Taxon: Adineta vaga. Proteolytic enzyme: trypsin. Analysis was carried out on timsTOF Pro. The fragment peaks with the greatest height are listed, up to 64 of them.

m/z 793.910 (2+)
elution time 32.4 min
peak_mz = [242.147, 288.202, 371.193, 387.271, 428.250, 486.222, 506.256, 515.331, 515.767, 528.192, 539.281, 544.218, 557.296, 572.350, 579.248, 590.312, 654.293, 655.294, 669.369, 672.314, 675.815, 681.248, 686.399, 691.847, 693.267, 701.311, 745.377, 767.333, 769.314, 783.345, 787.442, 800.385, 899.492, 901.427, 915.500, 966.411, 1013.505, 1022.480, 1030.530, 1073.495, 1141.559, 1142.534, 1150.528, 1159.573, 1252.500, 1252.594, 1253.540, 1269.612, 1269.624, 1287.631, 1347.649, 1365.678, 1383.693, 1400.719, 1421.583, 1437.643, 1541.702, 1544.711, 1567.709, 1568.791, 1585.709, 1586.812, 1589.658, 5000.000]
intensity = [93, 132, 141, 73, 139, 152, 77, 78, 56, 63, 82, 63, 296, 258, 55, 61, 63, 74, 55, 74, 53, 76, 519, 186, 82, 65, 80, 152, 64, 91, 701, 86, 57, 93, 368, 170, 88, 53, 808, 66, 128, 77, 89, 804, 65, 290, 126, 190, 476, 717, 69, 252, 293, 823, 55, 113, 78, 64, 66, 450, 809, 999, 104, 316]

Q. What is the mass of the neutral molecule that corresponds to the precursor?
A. Result 1585.805 Da; calc: (m/z − 1.00728) × 2.

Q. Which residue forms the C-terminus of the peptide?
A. Arginine, R.

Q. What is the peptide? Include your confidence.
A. SVIQEDQTNGQVIR (prob. 0.99)

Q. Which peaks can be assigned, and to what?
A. 288.20 y2; 371.19 internal IQE; 387.27 y3; 428.25 b4; 486.22 internal IQED; 515.33 y4; 515.77 y9^2; 539.28 b5-H2O; 557.30 b5; 572.35 y5; 655.29 b6-NH3; 669.37 y6-NH3; 672.31 b6; 686.40 y6; 691.85 y12-H2O^2; 783.35 b7-NH3; 787.44 y7; 800.39 b7; 901.43 b8; 915.50 y8; 1013.51 y9-NH3; 1030.53 y9; 1141.56 y10-H2O; 1142.53 y10-NH3; 1159.57 y10; 1269.62 y11-H2O; 1287.63 y11; 1383.69 y12-NH3; 1400.72 y12; 1586.81 precursor

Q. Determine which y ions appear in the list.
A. y2, y3, y4, y5, y6, y7, y8, y9, y10, y11 and y12.

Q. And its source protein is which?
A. alpha-L-fucosidase (EDS130_LOCUS16543, A0A814J7H2, Adineta ricciae), residues 458 to 471 (shared; other genes: 4).

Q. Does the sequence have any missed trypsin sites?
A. Zero missed sites.